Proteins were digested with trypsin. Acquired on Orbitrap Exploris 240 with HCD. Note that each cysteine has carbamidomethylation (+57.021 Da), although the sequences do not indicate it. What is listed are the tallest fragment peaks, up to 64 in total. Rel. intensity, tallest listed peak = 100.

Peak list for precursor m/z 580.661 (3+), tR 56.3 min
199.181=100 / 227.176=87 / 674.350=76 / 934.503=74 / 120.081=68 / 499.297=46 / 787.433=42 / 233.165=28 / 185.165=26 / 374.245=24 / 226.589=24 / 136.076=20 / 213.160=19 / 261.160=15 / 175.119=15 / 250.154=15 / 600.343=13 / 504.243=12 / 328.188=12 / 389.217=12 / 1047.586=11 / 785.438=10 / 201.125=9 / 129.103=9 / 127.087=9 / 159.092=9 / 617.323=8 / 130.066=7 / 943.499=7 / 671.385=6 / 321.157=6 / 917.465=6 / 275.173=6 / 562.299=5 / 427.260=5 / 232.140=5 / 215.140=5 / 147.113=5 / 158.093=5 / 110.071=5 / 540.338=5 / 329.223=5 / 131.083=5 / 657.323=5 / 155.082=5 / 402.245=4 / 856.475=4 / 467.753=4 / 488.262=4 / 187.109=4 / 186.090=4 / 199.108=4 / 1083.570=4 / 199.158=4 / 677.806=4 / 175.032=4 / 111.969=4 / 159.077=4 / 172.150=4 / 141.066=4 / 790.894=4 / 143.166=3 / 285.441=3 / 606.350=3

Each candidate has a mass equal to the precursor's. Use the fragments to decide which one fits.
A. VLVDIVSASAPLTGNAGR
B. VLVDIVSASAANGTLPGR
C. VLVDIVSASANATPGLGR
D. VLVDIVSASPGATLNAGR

C = VLVDIVSASANATPGLGR.

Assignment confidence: 0.99
Matched peaks: {"499.297": "y5", "185.165": "a2", "213.160": "b2", "175.119": "y1", "250.154": "y5^2", "600.343": "y6", "785.438": "y8", "943.499": "y10", "671.385": "y7", "427.260": "b4", "232.140": "y2", "158.093": "y1-NH3", "540.338": "b5", "402.245": "y4", "856.475": "y9", "1083.570": "y12-H2O"}